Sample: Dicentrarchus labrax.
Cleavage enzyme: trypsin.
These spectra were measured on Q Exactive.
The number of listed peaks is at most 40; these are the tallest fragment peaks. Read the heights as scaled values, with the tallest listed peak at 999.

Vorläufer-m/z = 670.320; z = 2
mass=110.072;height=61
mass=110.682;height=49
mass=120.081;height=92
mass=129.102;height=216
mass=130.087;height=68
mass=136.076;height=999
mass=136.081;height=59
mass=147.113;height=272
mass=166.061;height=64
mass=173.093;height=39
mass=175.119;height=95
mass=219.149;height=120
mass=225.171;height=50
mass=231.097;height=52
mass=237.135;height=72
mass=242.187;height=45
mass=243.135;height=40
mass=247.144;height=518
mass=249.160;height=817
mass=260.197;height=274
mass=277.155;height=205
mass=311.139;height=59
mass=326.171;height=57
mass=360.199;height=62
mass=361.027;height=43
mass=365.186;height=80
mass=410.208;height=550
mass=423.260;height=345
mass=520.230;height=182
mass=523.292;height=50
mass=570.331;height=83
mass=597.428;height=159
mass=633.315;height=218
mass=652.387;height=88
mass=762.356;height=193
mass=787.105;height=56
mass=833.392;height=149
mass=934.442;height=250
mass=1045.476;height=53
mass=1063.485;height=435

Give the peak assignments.
175.12 [y1] | 360.20 [y4] | 520.23 [y5] | 633.32 [y6] | 762.36 [y7] | 833.39 [y8] | 934.44 [y9] | 1063.49 [y10] | 277.16 [b2] | 1045.48 [y10-H2O] | 249.16 [a2] | 173.09 [internal-TA] | 231.10 [internal-ET] | 243.14 [internal-IE] | 136.08 [imm Y]

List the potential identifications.
YIETAELC(cam)GGAR
ID confidence: 0.99

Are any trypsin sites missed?
No missed sites.

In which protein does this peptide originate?
Dynamin-1-like protein (dnm1l, A0A8C4IMG3), residues 363 to 374 (not unique: other genes encoding it, 6).